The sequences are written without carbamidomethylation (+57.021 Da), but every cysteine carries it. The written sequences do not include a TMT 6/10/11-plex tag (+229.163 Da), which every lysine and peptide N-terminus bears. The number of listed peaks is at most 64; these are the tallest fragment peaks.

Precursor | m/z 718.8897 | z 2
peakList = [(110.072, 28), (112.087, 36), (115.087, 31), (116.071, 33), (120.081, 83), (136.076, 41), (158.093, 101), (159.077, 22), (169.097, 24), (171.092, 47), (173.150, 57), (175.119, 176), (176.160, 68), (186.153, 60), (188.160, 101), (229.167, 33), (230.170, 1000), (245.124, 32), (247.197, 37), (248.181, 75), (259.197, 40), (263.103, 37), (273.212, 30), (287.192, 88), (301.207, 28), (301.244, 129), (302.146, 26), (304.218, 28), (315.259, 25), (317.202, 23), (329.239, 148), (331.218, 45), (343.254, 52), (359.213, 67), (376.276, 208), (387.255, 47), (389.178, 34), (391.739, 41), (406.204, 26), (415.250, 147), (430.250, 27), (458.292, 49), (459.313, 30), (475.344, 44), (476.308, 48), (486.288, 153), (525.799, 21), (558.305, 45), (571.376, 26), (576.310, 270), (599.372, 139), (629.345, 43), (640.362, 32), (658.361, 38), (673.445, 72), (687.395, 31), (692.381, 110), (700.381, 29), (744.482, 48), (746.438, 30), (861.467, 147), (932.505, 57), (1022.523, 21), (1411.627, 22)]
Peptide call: GQALFDAVSGSR
Posterior probability: 0.99
Not ruled out: none close
Molecular formula: C59[13C]4H102N17[15N]O20
Precursor error: +1.8 ppm
Bonds covered: 9 of 11
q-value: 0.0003
From protein: Chalcone isomerase domain-containing protein (EMIHUDRAFT_433374, R1DW94)
Position in protein: 36-47
Protein's organism: Emiliania huxleyi
Precursor neutral mass: 1435.765 Da
Explained peaks: 112.087 [immonium R-NH3], 120.081 [immonium F], 158.093 [y1-NH3], 175.119 [y1], 230.170 [tag ion], 245.124 [y2-NH3], 259.197 [a1], 287.192 [b1], 302.146 [y3-NH3], 387.255 [a2], 389.178 [y4-NH3], 406.204 [y4], 415.250 [b2], 458.292 [a3], 486.288 [b3], 558.305 [y6-H2O], 571.376 [a4], 576.310 [y6], 599.372 [b4], 746.438 [b5], 861.467 [b6], 932.505 [b7], 1022.523 [y10]

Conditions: Biological source: Emiliania huxleyi. The enzyme used for digestion was trypsin. The measurements used Q Exactive HF as the mass spectrometer and HCD for fragmentation.